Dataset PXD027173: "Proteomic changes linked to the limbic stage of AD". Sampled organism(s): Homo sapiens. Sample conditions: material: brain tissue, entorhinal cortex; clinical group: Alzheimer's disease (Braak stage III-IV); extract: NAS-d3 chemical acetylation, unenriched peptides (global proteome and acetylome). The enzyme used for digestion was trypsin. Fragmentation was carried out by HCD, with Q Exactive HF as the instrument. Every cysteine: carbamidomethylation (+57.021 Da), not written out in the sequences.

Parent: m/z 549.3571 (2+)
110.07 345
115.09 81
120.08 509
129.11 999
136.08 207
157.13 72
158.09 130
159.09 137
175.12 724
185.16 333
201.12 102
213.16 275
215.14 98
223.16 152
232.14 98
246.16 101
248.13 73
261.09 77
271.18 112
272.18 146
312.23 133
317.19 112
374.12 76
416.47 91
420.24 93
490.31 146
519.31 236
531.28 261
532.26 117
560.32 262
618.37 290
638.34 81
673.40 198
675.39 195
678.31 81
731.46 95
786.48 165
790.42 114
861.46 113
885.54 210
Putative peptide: LVVLIGSLGAR, probability 0.99
Mods: none
Chemical formula: C50H92N14O13
Theoretical neutral mass: 1096.6968 Da
Matched intensity: 32%
Cleavages seen: 6 of 10
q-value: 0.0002
Protein match: MAGUK p55 subfamily member 3 (MPP3, Q13368)
Location: 387-397
Observed mass: 1096.700 Da
Residues the ladder does not order: L1-V2, G6-G9
Peak annotations: y1-NH3 = 158.09, y1 = 175.12, a2 = 185.16, b2 = 213.16, y2 = 246.16, b3 = 312.23, y6 = 560.32, y7 = 673.40, y8 = 786.48, y9 = 885.54